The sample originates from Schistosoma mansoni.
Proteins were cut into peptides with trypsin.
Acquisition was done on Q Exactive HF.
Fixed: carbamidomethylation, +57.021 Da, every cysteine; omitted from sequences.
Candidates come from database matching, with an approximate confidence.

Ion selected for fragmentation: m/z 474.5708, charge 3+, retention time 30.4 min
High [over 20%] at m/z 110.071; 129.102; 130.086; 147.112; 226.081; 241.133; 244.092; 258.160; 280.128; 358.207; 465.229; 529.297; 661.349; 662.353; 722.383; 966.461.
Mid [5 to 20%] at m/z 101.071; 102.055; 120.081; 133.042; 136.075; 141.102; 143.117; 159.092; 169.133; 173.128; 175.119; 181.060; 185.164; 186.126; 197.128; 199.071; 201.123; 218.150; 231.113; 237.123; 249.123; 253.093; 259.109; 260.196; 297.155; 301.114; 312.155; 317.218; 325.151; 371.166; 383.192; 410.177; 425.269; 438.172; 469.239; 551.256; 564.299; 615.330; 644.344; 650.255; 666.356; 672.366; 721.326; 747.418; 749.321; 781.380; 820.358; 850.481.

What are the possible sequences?
1. ENVLGQDHPDVAK, 99%

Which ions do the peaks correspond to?
101.071 [imm Q] | 102.055 [a1+] | 110.071 [imm H] | 129.102 [y1-H2O+] | 130.086 [y1-NH3+] | 147.112 [y1+] | 201.123 [y2-NH3+] | 218.150 [y2+] | 226.081 [b2-H2O+] | 244.092 [b2+] | 301.114 [int GQD] | 312.155 [int PDV] | 317.218 [y3+] | 325.151 [b3-H2O+] | 383.192 [int PDVA] | 438.172 [int GQDH] | 529.297 [y5+] | 666.356 [y6+] | 781.380 [y7+] | 966.461 [y9+]

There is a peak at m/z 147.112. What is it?
The annotation at m/z 147.112 is y1+, which stands for the last residue (K), charge 1+.